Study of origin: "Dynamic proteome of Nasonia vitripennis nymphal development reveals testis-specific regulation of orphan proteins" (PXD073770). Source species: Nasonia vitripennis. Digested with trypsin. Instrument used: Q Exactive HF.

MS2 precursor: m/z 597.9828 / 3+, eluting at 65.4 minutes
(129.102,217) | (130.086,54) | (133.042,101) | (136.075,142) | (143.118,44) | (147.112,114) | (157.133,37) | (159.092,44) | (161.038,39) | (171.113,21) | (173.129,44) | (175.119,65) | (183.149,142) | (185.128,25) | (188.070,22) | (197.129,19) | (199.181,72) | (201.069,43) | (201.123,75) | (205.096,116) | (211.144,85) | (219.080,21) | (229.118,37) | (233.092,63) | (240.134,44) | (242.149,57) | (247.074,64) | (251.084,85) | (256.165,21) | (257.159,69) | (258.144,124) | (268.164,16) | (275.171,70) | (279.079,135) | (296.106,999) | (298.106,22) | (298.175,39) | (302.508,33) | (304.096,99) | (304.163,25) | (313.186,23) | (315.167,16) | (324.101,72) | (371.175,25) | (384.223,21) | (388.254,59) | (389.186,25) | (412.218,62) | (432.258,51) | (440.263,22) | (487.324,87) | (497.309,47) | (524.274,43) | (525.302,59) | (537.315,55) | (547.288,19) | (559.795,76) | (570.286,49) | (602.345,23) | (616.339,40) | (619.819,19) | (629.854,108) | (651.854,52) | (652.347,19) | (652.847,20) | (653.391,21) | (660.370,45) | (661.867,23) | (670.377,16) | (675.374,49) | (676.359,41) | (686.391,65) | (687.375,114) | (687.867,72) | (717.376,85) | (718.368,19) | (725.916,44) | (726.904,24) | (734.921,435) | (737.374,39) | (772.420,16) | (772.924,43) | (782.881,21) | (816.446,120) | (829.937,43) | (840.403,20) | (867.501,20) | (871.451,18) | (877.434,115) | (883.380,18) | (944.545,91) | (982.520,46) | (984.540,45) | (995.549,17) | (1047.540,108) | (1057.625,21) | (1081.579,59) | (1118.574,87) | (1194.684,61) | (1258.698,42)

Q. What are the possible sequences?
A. C(cam)YPLSNLKVDDVLQK, firm

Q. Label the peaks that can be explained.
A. a2 at 296.106 | y13(2+) at 734.921 | y1-18 at 129.102 | imm. Y at 136.075 | internal PL-28 at 183.149 | y2-17 at 258.144 | y7 at 816.446 | y1 at 147.112 | y11(2+) at 629.854 | a1 at 133.042 | y8 at 944.545 | y4 at 487.324 | y6 at 717.376 | internal PL at 211.144 | internal LS at 201.123 | b2 at 324.101 | y2 at 275.171 | y2-18 at 257.159 | y12(2+) at 686.391 | internal PLSN at 412.218 | y3 at 388.254 | internal PLSNL at 525.302 | internal LQ at 242.149 | y1-17 at 130.086 | y13-18(2+) at 725.916 | internal LS-28 at 173.129 | y11 at 1258.698 | internal PLS at 298.175 | y5 at 602.345 | y9 at 1057.625 | internal LSN at 315.167

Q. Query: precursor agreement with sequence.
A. Theory gives m/z 597.9818; the error is then +1.6 ppm.